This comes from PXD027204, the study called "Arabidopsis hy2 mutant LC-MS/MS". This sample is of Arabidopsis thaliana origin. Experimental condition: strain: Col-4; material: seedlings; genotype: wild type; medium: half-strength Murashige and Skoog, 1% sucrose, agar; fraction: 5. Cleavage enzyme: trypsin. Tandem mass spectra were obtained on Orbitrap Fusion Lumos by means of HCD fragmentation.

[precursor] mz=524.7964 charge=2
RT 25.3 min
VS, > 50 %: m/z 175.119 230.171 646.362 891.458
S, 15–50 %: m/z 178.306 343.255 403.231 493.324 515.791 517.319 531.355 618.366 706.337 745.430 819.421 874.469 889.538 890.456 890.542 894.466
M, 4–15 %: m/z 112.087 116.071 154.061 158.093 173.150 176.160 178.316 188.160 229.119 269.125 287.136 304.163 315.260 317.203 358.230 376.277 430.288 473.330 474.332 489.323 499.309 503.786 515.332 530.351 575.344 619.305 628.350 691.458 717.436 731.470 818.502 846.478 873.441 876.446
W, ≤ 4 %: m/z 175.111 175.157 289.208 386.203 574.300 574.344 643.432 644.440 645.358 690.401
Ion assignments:
175.119,y1+ +R
304.163,y2+ +E
403.231,y3+ +V
619.305,y5+ +SE
706.337,y6+ +S
343.255,b1+ +[TMT6plex]-L
430.288,b2+ +S
517.319,b3+ +S
646.362,b4+ +E
745.430,b5+ +V
874.469,b6+ +E
158.093,y1-NH3+
287.136,y2-NH3+
386.203,y3-NH3+
499.309,b3-H2O+
628.350,b4-H2O+
315.260,a1+
489.323,a3+
618.366,a4+
717.436,a5+
846.478,a6+
515.791,precursor-H2O++
229.119,int(EV)
112.087,Imm-R-NH3
230.171,whole tag
What it could be:
* [TMT6plex]-LSSEVER: secure, 99%
PTMs: a TMT 6/10/11-plex tag on the N-terminus; Calculated mass: 1047.5763 Da; Precursor error: +1.8 ppm; Backbone bonds with an ion: 6 of 6